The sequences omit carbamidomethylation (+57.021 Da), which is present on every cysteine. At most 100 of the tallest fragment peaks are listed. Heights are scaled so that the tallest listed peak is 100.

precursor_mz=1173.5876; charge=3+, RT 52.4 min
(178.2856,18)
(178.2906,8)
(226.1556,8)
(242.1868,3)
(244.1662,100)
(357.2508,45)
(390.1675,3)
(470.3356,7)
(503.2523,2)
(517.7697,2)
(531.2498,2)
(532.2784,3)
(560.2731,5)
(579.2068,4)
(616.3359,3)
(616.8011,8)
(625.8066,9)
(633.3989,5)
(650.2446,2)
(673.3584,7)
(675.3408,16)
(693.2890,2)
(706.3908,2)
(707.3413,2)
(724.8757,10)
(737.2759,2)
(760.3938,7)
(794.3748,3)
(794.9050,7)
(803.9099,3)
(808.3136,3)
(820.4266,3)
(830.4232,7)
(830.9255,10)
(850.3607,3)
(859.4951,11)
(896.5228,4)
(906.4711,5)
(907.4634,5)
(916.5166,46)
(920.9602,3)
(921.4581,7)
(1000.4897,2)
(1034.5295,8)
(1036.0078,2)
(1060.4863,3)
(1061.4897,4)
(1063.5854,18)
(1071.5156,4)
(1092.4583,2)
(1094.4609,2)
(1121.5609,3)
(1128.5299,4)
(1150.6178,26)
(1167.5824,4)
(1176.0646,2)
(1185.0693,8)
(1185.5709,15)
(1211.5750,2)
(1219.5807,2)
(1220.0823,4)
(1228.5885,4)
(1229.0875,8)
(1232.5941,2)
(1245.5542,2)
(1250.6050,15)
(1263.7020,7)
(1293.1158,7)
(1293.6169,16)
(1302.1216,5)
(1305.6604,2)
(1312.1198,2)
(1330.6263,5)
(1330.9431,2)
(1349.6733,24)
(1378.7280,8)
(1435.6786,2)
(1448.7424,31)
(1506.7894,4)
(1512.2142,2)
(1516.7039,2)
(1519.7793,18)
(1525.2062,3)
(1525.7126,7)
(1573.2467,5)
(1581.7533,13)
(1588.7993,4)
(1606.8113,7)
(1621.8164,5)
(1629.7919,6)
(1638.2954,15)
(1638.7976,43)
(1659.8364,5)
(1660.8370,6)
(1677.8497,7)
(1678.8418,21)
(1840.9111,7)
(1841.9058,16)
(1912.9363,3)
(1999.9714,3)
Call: AIAELAHAEQSEVVASAYGDQDLSFGPEYIIPK
Certainty: high, 99%
Monoisotopic mass: 3517.7253 Da; Error: +4.5 ppm; Source protein: NADP-dependent malic enzyme (maeB, P76558); Location: 350-382; Taxon: Escherichia coli
Peaks accounted for: 244.1662 is y2, 357.2508 is y3, 470.3356 is y4, 633.3989 is y5, 859.4951 is y7, 916.5166 is y8, 1063.5854 is y9, 1150.6178 is y10, 1263.7020 is y11, 1378.7280 is y12, 1506.7894 is y13, 1621.8164 is y14, 1678.8418 is y15, 1841.9058 is y16, 921.4581 is y16 2+, 1912.9363 is y17, 1999.9714 is y18, 1000.4897 is y18 2+, 1036.0078 is y19 2+, 706.3908 is b7, 906.4711 is b9, 1034.5295 is b10, 517.7697 is b10 2+, 1121.5609 is b11, 1250.6050 is b12, 625.8066 is b12 2+, 1349.6733 is b13, 675.3408 is b13 2+, 1448.7424 is b14, 724.8757 is b14 2+, 1519.7793 is b15, 760.3938 is b15 2+, 1606.8113 is b16, 803.9099 is b16 2+, 1677.8497 is b17, 1840.9111 is b18, 920.9602 is b18 2+, 1128.5299 is b22 2+, 1185.0693 is b23 2+, 1228.5885 is b24 2+, 1302.1216 is b25 2+, 1330.6263 is b26 2+, 1525.2062 is b29 2+, 1581.7533 is b30 2+, 1638.2954 is b31 2+, 226.1556 is y2-H2O, 1232.5941 is b12-H2O, 616.8011 is b12-H2O 2+, 1588.7993 is b16-H2O, 794.9050 is b16-H2O 2+, 1659.8364 is b17-H2O, 1660.8370 is b17-NH3, 830.4232 is b17-H2O 2+, 1176.0646 is b23-H2O 2+, 1219.5807 is b24-H2O 2+, 1220.0823 is b24-NH3 2+, 1293.1158 is b25-H2O 2+, 1293.6169 is b25-NH3 2+, 1516.7039 is b29-NH3 2+, 1573.2467 is b30-NH3 2+, 1629.7919 is b31-NH3 2+, 1167.5824 is prec-H2O 3+, 390.1675 is internal PEY, 503.2523 is internal PEYI, 616.3359 is internal PEYII, 830.9255 is b17-H2O 2+ 13C, 1185.5709 is b23 2+ 13C, 1229.0875 is b24 2+ 13C, 1525.7126 is b29 2+ 13C, 1638.7976 is b31 2+ 13C

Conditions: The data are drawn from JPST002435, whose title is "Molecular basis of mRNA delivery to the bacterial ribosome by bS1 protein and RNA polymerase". The biological material was derived from Escherichia coli. Sample conditions: fraction: peptide SEC fraction 5. Digest: trypsin. The spectra come from Orbitrap Fusion Lumos, and fragmentation was by HCD.